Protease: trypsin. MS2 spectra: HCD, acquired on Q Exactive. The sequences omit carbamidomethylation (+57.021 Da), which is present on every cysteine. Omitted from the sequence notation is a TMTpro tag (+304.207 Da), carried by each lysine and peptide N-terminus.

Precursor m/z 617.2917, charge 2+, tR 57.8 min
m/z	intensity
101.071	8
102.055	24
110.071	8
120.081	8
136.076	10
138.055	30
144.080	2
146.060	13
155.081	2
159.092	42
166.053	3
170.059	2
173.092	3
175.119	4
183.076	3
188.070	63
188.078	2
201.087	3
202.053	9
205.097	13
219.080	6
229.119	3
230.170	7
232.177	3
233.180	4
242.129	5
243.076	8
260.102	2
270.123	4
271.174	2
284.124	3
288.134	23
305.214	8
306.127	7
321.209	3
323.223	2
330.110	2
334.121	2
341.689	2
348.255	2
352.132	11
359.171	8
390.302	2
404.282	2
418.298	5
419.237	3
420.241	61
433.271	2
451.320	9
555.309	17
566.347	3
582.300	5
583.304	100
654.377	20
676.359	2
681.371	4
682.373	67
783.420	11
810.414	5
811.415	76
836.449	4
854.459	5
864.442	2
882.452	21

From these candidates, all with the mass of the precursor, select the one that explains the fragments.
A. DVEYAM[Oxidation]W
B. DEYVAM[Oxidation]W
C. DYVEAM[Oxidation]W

C, DYVEAM[Oxidation]W. b and y ions that find a matching peak: 5 for A, 5 for B and 7 for C.

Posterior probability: 99%
Fragment assignments:
mz,ion
205.10,y1
352.13,y2
420.24,b1
583.30,b2
682.37,b3
811.42,b4
882.45,b5
288.13,y2-CH4SO
334.12,y2-H2O
359.17,y3-CH4SO
864.44,b5-H2O
555.31,a2
654.38,a3
783.42,a4
854.46,a5
173.09,int EA-CO
183.08,int EA-H2O
201.09,int EA
219.08,int AM[Oxidation]
229.12,int VE
102.06,immonium E
136.08,immonium Y
159.09,immonium W
305.21,cleaved tag